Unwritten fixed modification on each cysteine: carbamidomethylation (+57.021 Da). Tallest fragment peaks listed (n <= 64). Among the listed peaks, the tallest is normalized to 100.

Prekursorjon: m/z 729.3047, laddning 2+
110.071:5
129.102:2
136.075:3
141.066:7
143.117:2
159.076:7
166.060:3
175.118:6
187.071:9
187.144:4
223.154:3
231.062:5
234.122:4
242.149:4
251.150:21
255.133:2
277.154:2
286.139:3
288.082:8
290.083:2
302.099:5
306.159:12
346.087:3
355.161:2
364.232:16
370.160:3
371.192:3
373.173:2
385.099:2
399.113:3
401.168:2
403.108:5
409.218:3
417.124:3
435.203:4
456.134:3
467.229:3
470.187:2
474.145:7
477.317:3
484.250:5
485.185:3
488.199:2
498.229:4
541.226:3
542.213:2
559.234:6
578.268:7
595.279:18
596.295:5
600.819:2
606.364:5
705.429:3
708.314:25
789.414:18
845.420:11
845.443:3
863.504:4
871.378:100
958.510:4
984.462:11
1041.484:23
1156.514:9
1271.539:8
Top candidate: ADDDGIYLCEMR (99%)
Modifications: only the fixed ones | Theoretical neutral mass: 1456.5963 Da | Mass error: -1.0 ppm | Backbone bonds with an ion: 9 of 11 | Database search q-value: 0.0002 | Order not fixed by the main ion series: A1-D2, L8-C9
Ions assigned: 871.378 (y6), 708.314 (y5), 1041.484 (y8), 306.159 (y2), 984.462 (y7), 187.071 (b2), 1156.514 (y9), 288.082 (int DDG), 1271.539 (y10), 474.145 (b5), 159.076 (a2), 175.118 (y1), 231.062 (int DD), 403.108 (int DDDG), 302.099 (b3), 435.203 (y3), 346.087 (int DDD), 456.134 (b5-H2O), 136.075 (immonium Y), 417.124 (b4), 399.113 (b4-H2O), 286.139 (int DGI), 401.168 (int DDGI), 277.154 (int IY)

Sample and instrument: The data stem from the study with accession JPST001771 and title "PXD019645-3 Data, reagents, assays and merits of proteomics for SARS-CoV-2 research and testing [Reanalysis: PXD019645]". Sample details: material: cells. Proteins were cut into peptides with trypsin. Tandem mass spectra were obtained on Orbitrap Fusion Lumos.